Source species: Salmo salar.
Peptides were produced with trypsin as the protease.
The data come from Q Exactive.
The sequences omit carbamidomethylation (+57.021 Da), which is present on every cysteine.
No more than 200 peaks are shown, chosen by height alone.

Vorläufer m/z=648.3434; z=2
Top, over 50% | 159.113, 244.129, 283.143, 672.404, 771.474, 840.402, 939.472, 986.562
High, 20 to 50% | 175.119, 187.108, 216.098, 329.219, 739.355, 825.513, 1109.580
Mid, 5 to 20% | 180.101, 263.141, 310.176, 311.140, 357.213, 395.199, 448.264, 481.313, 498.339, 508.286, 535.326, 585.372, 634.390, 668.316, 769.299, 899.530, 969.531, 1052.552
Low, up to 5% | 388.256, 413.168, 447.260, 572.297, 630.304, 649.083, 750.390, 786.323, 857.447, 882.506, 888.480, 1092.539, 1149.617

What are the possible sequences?
SVGLVTACLYGR, probability 99%

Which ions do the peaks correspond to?
175.12 (y1); 395.20 (y3); 508.29 (y4); 668.32 (y5); 739.36 (y6); 840.40 (y7); 939.47 (y8); 1052.55 (y9); 1109.58 (y10); 187.11 (b2); 244.13 (b3); 357.21 (b4); 159.11 (a2); 329.22 (a4)

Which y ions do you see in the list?
y1, y3, y4, y5, y6, y7, y8, y9 and y10.

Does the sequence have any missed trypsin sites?
No missed sites.

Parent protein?
Biotinidase-like (LOC123730898, A0ABM3E298), residues 113 to 124.